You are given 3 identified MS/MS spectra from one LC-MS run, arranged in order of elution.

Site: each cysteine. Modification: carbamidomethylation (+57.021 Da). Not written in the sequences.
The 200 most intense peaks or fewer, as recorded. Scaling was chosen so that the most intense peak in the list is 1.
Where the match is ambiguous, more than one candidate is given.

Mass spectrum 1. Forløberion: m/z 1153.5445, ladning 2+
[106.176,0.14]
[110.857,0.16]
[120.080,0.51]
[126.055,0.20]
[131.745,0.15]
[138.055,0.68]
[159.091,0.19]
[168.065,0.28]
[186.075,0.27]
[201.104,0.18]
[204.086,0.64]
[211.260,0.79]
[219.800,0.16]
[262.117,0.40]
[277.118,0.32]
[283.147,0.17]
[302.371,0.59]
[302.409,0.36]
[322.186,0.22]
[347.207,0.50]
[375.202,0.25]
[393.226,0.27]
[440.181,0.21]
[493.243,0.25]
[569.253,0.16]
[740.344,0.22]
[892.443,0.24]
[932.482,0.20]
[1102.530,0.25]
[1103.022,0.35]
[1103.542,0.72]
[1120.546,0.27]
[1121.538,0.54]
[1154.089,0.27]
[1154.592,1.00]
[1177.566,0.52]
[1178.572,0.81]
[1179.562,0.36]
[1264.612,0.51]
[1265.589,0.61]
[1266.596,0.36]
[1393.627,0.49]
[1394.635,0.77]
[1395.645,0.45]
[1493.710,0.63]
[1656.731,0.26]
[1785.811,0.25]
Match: FGGIFEYVESGPMGAEELAFR [0.90]
Precursor error: +0.8 ppm | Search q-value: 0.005 | Residues whose order the peaks leave open: F1-G3, F5-V8, P12-M13, G14-L18, F20-R21
Explained peaks:
- 1394.635: y13 13C
- 1103.542: y10-NH3
- 1265.589: b12-H2O
- 1177.566: y11
- 120.080: imm(F)
- 1264.612: y12
- 347.207: a4
- 1393.627: y13
- 1395.645: y13 13C2
- 262.117: b3
- 1266.596: b12-H2O 13C
- 393.226: y3
- 1120.546: y10
- 375.202: b4
- 1102.530: y10-H2O
- 892.443: y8
- 322.186: y2
- 440.181: int. FEY

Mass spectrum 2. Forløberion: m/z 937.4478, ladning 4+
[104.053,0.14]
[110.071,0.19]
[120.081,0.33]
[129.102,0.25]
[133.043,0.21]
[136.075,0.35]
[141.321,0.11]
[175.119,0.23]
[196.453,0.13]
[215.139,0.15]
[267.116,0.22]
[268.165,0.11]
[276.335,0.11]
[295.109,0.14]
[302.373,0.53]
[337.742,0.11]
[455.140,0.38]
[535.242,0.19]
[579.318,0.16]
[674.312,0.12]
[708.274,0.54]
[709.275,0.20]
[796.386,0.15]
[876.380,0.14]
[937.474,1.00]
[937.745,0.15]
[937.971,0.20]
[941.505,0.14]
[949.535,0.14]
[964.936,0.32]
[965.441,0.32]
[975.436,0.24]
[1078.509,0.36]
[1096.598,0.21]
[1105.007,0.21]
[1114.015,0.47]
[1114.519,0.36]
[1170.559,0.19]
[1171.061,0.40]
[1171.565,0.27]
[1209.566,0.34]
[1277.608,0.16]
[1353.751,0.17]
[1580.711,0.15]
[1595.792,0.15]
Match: YMCPGVPAVMSTLLANINAYYAHTTASTNVSASDR [0.90]
Precursor error: +2.2 ppm | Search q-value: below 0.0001 | Residues whose order the peaks leave open: Y1-M2, P4-V6, P7-A8, M10-S11, T12-L13, N16-I17, N18-Y20, Y21-H23, T24-V30, S31-D34
Explained peaks:
- 708.274: b6
- 1114.015: y21²⁺
- 1171.061: y22²⁺ 13C
- 455.140: b3
- 1114.519: y21²⁺ 13C
- 1078.509: y20²⁺
- 136.075: imm(Y)
- 1209.566: y12
- 964.936: y18²⁺
- 965.441: y18²⁺ 13C
- 1171.565: y22²⁺ 13C2
- 975.436: b9
- 175.119: y1
- 267.116: a2
- 133.043: imm(C(cam))
- 1105.007: y21-H2O²⁺
- 709.275: b6 13C
- 110.071: imm(H)
- 535.242: y5
- 1170.559: y22²⁺
- 1277.608: y24²⁺
- 1580.711: y15
- 215.139: int. TL
- 104.053: imm(M)
- 295.109: b2
- 876.380: b8
- 268.165: int. VPA

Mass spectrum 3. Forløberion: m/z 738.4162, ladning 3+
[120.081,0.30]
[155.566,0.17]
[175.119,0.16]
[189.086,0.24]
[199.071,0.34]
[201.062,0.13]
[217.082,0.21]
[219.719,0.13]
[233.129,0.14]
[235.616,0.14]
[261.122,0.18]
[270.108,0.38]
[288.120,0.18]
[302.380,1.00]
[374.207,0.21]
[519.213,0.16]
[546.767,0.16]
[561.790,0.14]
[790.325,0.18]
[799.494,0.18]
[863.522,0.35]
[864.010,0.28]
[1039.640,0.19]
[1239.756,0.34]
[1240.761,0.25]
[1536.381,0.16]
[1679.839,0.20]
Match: DTAAEPYLLSILQHFLLIR [0.90]
Precursor error: +0.5 ppm | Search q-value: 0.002 | From protein: Protein diaphanous homolog 2 (Diaph2, O70566) | Residues whose order the peaks leave open: D1-T2, A4-E5, P6-L9, S10-I11, L12-I18
Explained peaks:
- 270.108: b3-H2O
- 863.522: y14²⁺
- 1239.756: y10
- 199.071: b2-H2O
- 120.081: imm(F)
- 864.010: y14²⁺ 13C
- 1240.761: y10 13C
- 189.086: a2
- 374.207: int. PYL
- 217.082: b2
- 1039.640: y8
- 261.122: int. PY
- 288.120: b3
- 175.119: y1
- 233.129: int. PY-CO

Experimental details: Species listed for the study: Mus musculus and Rattus norvegicus. Recorded for this sample: material: brain membrane fraction; treatment: none (input membranes); method: Q Exactive HF-X, HCD top25. The peptides result from digestion with trypsin. Spectra were acquired by HCD fragmentation.